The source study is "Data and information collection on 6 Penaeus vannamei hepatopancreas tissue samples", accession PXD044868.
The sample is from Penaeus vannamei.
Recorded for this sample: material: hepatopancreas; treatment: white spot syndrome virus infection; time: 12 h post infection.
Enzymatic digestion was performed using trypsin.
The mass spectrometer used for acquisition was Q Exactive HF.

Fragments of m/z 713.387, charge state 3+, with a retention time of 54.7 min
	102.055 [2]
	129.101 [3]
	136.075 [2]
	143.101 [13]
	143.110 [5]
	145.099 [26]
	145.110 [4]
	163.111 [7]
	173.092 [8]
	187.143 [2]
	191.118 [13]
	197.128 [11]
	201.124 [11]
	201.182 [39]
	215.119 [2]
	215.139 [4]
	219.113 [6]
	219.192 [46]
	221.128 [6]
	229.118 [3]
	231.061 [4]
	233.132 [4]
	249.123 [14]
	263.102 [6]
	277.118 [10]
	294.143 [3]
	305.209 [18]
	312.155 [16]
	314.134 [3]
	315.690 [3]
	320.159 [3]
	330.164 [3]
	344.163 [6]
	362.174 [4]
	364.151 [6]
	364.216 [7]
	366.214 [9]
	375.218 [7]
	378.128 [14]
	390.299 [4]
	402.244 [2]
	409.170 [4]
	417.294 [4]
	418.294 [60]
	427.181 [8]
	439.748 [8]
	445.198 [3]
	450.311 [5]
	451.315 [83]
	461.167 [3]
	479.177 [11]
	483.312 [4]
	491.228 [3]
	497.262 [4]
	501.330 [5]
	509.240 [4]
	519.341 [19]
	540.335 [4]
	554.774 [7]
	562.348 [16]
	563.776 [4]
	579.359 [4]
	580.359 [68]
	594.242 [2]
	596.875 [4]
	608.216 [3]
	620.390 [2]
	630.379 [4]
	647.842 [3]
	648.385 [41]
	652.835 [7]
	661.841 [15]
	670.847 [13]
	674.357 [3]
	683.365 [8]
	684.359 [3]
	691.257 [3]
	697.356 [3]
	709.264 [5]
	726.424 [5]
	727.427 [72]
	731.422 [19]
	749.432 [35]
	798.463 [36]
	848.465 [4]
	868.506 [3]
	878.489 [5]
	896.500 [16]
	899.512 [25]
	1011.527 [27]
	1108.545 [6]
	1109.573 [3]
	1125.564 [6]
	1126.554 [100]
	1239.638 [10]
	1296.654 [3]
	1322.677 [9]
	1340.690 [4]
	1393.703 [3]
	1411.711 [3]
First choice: [iTRAQ8plex]-LTETFDDLTAFEK[iTRAQ8plex] [0.99]
Molecular formula: C83[13C]14H152N20[15N]2O31
Calculated monoisotopic mass: 2137.1404 Da
Bond coverage: 12 of 12
Organism: Penaeus vannamei
Neutral mass: 2137.139 Da
Fragment annotation: y1 = 451.315, y2 = 580.359, y3 = 727.427, y3^2 = 364.216, y4 = 798.463, y5 = 899.512, b1 = 418.294, b2 = 519.341, b3 = 648.385, b4 = 749.432, b5 = 896.500, b6 = 1011.527, b7 = 1126.554, b8 = 1239.638, b9 = 1340.690, b10 = 1411.711, y2-18 = 562.348, b2-18 = 501.330, b3-18 = 630.379, b4-18 = 731.422, b5-18 = 878.489, b7-18 = 1108.545, b9-18 = 1322.677, b10-18 = 1393.703, a1 = 390.299, a3 = 620.390, a5 = 868.506, internal TA = 173.092, internal LT-28 = 187.143, internal AF-28 = 191.118, internal LT-18 = 197.128, internal DL-28 = 201.124, internal LT = 215.139, internal AF = 219.113, internal TF-28 = 221.128, internal DL = 229.118, internal DD = 231.061, internal TF = 249.123, internal FD = 263.102, internal FE = 277.118, internal DLT-18 = 312.155, internal TAF = 320.159, internal DLT = 330.164, internal TFD = 364.151, internal FDD = 378.128, internal TFDD = 479.177, immonium E = 102.055, tag ion = 305.209